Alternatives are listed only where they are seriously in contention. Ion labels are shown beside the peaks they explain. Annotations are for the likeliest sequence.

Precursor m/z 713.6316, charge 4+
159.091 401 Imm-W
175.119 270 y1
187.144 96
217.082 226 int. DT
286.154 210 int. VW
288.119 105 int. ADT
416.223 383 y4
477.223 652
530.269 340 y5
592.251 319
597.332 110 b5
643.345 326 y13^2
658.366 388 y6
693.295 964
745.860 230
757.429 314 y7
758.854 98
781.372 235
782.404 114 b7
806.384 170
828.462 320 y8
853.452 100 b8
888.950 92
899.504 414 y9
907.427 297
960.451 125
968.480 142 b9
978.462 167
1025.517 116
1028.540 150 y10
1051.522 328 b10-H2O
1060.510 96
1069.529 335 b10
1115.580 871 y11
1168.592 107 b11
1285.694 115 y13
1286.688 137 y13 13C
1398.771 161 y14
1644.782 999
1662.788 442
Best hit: LRTPEQGADTVVWLAVSEAAVKNPSGR (99%)
Error: -0.5 ppm
Explained intensity: 56%
Bond coverage: 17 of 26
Probably mixed in: KPGMTRDDLFNTNATIVATLTDAC[Carbamidomethyl]AR/4 at m/z 713.86, with y4 (477.223); y5 (592.251); y6 (693.295); y7 (806.384); y8 (907.427); y9 (978.462); b15 (1662.788)

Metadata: The study asks how the proteome of the anoxia-tolerant crucian carp responds to anoxia and reoxygenation. Brain, heart and liver from fish kept in normoxia, five days of anoxia, or five days of anoxia plus one day of reoxygenation (six fish per group) were analysed by label-free proteomics. Sample conditions: organism: Carassius carassius. Proteolysis was carried out with trypsin. Measurements were performed with Q Exactive as the instrument.